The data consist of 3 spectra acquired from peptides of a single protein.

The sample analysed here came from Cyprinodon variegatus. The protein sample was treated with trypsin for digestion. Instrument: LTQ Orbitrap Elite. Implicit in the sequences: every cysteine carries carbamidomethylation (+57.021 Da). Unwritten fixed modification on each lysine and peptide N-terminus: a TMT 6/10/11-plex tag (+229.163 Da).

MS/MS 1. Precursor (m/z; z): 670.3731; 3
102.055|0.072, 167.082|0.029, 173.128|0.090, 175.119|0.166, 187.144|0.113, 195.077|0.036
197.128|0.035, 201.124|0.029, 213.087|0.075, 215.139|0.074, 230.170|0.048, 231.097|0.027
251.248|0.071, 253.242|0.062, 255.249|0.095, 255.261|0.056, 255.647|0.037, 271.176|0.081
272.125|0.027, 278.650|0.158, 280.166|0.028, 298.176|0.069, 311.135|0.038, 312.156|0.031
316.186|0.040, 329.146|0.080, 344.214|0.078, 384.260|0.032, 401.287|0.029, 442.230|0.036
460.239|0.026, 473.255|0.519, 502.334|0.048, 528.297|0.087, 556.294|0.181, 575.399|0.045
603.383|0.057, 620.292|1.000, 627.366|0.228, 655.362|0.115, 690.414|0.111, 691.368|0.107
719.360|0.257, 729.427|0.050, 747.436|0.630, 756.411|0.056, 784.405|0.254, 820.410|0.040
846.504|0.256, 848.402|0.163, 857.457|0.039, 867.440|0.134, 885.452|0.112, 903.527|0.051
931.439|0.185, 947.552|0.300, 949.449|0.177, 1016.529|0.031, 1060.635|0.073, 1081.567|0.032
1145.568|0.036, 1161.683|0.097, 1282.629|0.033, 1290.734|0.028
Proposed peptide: GGEM(+15.99)VETLTVGSTTLIR
Confidence: 0.90
Labelled peaks: y1 175.119, y3 401.287, y4 502.334, y5 603.383, y6 690.414, y7 747.436, y8 846.504, y9 947.552, y10 1060.635, y11 1161.683, y12 1290.734, b2 344.214, b3 473.255, b4 620.292, b5 719.360, b6 848.402, b7 949.449, y2-NH3 271.176, y3-NH3 384.260, y7-H2O 729.427, b4-CH4SO 556.294, b5-CH4SO 655.362, b6-CH4SO 784.405, b7-CH4SO 885.452, b7-H2O 931.439, b9-H2O 1145.568, a5 691.368, a6 820.410, internal TV-CO 173.128, internal TL-CO 187.144, internal TL-H2O 197.128, internal TV 201.124, internal ET-H2O 213.087, internal TL 215.139, internal ET 231.097, internal TLT-H2O 298.176, internal TLT 316.186, imm(E) 102.055, intact tag 230.170

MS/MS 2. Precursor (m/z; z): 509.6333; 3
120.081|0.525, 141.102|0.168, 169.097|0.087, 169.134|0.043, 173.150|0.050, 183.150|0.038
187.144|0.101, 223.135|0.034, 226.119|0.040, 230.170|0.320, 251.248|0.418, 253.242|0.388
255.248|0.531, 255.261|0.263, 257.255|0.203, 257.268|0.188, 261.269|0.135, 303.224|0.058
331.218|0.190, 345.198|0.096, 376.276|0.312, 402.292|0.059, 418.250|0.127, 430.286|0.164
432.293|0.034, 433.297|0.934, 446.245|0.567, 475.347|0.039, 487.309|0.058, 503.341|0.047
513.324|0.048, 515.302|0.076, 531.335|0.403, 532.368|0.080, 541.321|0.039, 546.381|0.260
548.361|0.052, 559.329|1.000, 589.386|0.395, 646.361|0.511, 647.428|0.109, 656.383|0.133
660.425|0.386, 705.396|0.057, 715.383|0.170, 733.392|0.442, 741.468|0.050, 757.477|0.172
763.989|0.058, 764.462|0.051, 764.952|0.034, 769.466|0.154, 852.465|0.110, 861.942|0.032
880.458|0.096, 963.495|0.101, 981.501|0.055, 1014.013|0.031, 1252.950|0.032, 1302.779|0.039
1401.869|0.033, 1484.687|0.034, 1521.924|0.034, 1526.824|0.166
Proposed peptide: TVTN(+0.98)SFTIGK
Confidence: 0.99
Labelled peaks: y1 376.276, y2 433.297, y3 546.381, y4 647.428, b1 331.218, b2 430.286, b3 531.335, b4 646.361, b5 733.392, b6 880.458, b7 981.501, b3-H2O 513.324, b5-H2O 715.383, b7-H2O 963.495, a1 303.224, a2 402.292, a3 503.341, a5 705.396, a6 852.465, imm(F) 120.081, intact tag 230.170

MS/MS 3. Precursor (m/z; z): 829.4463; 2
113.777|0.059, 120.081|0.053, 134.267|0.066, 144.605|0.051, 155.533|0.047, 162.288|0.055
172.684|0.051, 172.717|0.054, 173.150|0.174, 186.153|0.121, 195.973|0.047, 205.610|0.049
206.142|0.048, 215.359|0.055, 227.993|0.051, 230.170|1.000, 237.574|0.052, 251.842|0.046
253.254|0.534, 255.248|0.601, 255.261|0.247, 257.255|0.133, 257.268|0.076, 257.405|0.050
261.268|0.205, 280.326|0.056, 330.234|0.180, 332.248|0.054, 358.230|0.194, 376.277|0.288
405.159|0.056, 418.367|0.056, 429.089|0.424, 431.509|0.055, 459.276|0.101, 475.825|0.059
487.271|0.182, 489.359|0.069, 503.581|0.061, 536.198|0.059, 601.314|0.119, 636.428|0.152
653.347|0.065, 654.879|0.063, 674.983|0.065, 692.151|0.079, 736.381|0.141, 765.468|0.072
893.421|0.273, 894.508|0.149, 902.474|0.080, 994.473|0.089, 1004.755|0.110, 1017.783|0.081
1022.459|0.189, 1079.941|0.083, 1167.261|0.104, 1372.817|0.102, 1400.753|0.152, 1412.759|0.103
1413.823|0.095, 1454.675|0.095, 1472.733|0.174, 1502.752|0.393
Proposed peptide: QENYEEFLK
Confidence: 0.99
Labelled peaks: y1 376.277, y2 489.359, y3 636.428, y4 765.468, y5 894.508, b1 358.230, b2 487.271, b3 601.314, b5 893.421, b6 1022.459, a1 330.234, a2 459.276, a6 994.473, internal ENYE 536.198, imm(F) 120.081, intact tag 230.170

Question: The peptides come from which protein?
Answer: Fatty acid-binding protein, liver-type (A0A3Q2GN34).

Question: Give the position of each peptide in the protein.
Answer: QENYEEFLK (12-20), TVTNSFTIGK (58-67), GGEMVETLTVGSTTLIR (105-121).

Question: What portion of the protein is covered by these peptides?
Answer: 36/126 residues (29%).